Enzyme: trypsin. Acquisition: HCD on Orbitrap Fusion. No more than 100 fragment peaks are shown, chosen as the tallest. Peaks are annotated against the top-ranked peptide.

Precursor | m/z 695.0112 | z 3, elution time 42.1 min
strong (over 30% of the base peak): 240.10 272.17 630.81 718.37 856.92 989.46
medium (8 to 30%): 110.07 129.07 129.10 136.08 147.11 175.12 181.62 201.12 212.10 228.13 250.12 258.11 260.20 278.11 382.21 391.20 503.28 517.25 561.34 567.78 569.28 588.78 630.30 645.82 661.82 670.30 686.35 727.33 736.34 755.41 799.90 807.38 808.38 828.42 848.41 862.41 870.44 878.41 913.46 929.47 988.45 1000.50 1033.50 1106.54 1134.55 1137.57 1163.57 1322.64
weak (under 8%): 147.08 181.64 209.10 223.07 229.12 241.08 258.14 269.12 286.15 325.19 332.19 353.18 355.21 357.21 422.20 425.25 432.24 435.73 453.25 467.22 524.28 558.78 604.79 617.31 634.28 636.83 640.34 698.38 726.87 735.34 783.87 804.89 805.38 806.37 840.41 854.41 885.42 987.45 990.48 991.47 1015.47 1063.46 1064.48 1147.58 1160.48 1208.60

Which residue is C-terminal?
That is lysine (K).

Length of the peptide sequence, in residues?
It contains 19 residues.

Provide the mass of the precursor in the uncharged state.
It is 2082.012 Da, since (m/z − 1.00728) × 3 gives that value.

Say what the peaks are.
| m/z | ion |
|---|---|
| 110.07 | immonium H |
| 129.10 | y1-H2O |
| 136.08 | immonium Y |
| 147.11 | y1 |
| 240.10 | b2-H2O |
| 241.08 | b2-NH3 |
| 258.11 | b2 |
| 260.20 | y2 |
| 353.18 | b3-H2O |
| 357.21 | y3-H2O |
| 391.20 | int(INY) |
| 432.24 | y4 |
| 467.22 | b4-H2O |
| 503.28 | y5 |
| 569.28 | y11^2 |
| 640.34 | y6 |
| 661.82 | y13^2 |
| 718.37 | y14^2 |
| 799.90 | y15^2 |
| 828.42 | y8 |
| 848.41 | y16-NH3^2 |
| 856.92 | y16^2 |
| 913.46 | y17^2 |
| 929.47 | y9 |
| 1000.50 | y10 |
| 1137.57 | y11 |
| 1208.60 | y12 |
| 1322.64 | y13 |

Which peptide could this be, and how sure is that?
{"EQINYINAHATSTHAGDIK": "99%"}

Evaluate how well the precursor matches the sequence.
That is an error of -0.6 ppm, since the calculated m/z is 695.0116.

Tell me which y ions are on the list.
y1, y2, y4, y5, y6, y8, y9, y10, y11, y12, y13, y14, y15, y16 and y17.

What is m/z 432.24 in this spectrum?
The ion observed at m/z 432.24 is y4. It represents the last 4 residues (GDIK), charge 1+.